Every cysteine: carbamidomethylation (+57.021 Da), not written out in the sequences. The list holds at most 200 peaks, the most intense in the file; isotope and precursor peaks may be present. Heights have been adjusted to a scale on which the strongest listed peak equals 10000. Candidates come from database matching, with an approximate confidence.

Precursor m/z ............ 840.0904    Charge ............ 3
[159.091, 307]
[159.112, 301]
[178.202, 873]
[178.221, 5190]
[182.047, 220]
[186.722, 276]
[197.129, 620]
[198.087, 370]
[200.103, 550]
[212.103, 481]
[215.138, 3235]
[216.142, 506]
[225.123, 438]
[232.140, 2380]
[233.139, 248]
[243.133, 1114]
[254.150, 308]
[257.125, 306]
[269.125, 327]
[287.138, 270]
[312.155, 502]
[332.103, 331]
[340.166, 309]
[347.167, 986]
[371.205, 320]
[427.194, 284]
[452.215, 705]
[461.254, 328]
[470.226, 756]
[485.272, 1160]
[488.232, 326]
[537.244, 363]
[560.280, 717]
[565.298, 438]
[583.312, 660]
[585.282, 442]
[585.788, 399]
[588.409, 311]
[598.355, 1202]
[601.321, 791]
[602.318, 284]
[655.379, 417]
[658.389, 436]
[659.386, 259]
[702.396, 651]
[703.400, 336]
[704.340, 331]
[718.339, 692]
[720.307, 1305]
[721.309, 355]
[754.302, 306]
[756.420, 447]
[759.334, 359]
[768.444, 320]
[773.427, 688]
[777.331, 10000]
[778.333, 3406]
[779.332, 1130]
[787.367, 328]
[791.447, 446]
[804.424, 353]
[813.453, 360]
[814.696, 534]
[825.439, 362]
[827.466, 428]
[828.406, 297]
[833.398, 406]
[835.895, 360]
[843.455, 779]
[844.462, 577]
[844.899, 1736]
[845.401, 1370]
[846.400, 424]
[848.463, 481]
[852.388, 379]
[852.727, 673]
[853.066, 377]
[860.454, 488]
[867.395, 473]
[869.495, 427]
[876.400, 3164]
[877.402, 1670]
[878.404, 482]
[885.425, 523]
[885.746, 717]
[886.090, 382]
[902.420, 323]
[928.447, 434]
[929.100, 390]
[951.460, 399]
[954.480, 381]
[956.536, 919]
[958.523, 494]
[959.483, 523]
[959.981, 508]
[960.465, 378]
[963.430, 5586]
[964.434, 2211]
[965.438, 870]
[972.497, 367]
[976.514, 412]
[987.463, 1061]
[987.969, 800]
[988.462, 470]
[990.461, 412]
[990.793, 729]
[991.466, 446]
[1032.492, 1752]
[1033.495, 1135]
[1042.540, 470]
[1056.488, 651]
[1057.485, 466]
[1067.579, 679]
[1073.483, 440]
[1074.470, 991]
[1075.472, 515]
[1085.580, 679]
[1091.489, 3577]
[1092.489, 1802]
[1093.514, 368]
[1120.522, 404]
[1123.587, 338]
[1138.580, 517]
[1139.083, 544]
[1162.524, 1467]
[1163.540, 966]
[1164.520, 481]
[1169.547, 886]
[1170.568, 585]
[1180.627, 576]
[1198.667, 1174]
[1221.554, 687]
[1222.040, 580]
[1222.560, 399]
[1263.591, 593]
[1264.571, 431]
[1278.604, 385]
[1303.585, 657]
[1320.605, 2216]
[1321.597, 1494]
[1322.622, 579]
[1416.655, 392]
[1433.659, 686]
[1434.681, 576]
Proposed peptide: ELSGTIK(+114.04)EILGTAQSVGCNVDGR
P(correct): 99%
PTMs: a diglycine remnant of ubiquitin on K7
Calculated monoisotopic mass: 2517.2493 Da
Explained intensity: 55%
Bonds covered: 16 of 22
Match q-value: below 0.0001
Neutral mass: 2517.249 Da
Order not fixed by the main ion series: E1-L2, S3-T5, G11-T12, N19-V20, G22-R23
Explained peaks:
232.140: y2
347.167: y3
560.280: y5
720.307: y6
777.331: y7
876.400: y8
963.430: y9
1091.489: y10
1162.524: y11
1320.605: y13
959.483: y17^2
1138.580: y21^2
243.133: b2
488.232: b5
601.321: b6
843.455: b7
972.497: b8
1085.580: b9
1198.667: b10
1073.483: y10-H2O
1074.470: y10-NH3
537.244: y10-H2O^2
1303.585: y13-NH3
1416.655: y14-NH3
225.123: b2-H2O
312.155: b3-H2O
470.226: b5-H2O
583.312: b6-H2O
825.439: b7-H2O
954.480: b8-H2O
1067.579: b9-H2O
215.138: a2
200.103: internal AQ
332.103: internal GCN
485.272: internal IK(+114.04)E
598.355: internal IK(+114.04)EI
216.142: a2+i
602.318: b6+i
721.309: y6+i
778.333: y7+i
779.332: y7+2i
844.462: b7+i
877.402: y8+i
878.404: y8+2i
959.981: y17^2+i
964.434: y9+i
965.438: y9+2i
1075.472: y10-NH3+i
1092.489: y10+i
1139.083: y21^2+i

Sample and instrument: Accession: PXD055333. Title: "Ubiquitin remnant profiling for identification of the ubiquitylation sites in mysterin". Species sampled: Homo sapiens. The study maps ubiquitylation sites in the ubiquitin ligase mysterin by ubiquitin remnant (K-ε-GG) profiling. HEK293T cells transiently expressed FLAG-tagged wild-type mysterin or its RING finger, RZ finger, ATPase, or combined mutants, or an empty mock control, each in duplicate. Experimental condition: strain: HEK293T; material: cells; genotype: mysterin ATPase mutant (K2426A/K2775A) overexpression; extract: K-ε-GG ubiquitin remnant peptide enrichment. Enzymatic digestion was performed using trypsin. Instrument = Orbitrap Fusion Lumos; fragmentation = HCD.